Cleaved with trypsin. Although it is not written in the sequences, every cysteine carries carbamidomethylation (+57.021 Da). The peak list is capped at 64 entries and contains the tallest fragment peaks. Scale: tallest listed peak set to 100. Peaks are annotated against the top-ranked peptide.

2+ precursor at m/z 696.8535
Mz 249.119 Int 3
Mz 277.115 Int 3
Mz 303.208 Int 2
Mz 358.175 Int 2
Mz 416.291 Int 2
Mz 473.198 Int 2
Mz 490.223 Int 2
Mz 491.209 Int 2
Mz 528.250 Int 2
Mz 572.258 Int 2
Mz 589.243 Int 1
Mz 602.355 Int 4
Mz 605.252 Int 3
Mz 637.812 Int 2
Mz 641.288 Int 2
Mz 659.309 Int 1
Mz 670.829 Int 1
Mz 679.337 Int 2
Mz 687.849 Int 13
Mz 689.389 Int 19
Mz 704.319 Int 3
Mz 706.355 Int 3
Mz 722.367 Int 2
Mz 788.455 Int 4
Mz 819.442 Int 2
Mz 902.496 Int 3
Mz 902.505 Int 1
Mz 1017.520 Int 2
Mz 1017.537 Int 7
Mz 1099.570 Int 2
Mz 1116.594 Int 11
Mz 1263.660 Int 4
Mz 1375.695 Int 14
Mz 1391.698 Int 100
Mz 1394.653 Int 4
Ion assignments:
303.21,y2 +KR
416.29,y3 +I
602.36,y5 +GE
689.39,y6 +S
788.46,y7 +V
902.51,y8 +N
1017.54,y9 +D
1116.59,y10 +V
1263.66,y11 +F
277.12,b2 +EF
491.21,b4 +VD
605.25,b5 +N
704.32,b6 +V
1099.57,y10-NH3
358.18,b3-H2O
473.20,b4-H2O
249.12,a2
687.85,precursor-H2O^2+
Interpretation: EFVDNVSGEIKR (almost certain, 99%)
Mods: none | Monoisotopic mass: 1391.7045 Da | Explained intensity: 38% | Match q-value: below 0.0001 | Observed mass: 1391.692 Da